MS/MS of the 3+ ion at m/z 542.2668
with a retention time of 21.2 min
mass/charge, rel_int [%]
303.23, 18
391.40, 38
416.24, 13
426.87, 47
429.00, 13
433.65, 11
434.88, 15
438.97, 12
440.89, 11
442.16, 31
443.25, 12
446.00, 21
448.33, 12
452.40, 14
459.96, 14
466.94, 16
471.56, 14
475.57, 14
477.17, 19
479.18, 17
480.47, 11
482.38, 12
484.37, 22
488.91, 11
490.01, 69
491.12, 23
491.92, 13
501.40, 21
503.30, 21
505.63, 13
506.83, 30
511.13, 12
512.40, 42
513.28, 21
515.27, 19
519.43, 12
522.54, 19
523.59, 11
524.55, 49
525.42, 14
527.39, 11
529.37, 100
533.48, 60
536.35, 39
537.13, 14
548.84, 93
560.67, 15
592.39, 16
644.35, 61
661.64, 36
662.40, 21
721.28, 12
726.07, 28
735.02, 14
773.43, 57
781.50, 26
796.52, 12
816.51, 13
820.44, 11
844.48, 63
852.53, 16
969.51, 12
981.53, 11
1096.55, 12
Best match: RAVDAMEAHDPEKR
Est. probability: 99%
Modified residues: none
Monoisotopic mass: 1623.7787 Da
Precursor error: -0.1 ppm
Share of listed intensity explained: 44%
Residues the ladder does not order: A2-D4, A5-E7, H9-D10, P11-E12, K13-R14
Fragment annotation: 529.37 -> y4 | 548.84 -> b10++ | 844.48 -> b8 | 644.35 -> y5 or b6 | 773.43 -> b7 | 426.87 -> y7++ | 536.35 -> prec-H2O+++ | 391.40 -> y6++ | 661.64 -> b12++ | 726.07 -> b13++ or y13-H2O++ | 781.50 -> y6 | 303.23 -> y2 | 852.53 -> y7 | 592.39 -> y10++ | 735.02 -> y13++ | 482.38 -> b9-H2O++ or y8-H2O++ | 1096.55 -> b10 | 981.53 -> y8 or b9

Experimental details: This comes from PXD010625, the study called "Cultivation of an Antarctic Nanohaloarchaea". Recorded for this sample: run type: fraction series; organism: Candidatus Nanohaloarchaeum antarcticus with Halorubrum lacusprofundi (enrichment co-culture); material: cells (whole cell protein extract); extract: SDS-PAGE gel slice, in-gel trypsin digest; fraction: gel slice 175-315 kDa. Proteins were cut into peptides with trypsin. Acquired on Orbitrap Fusion Lumos. The fragment scans are low resolution (about ±0.5 m/z).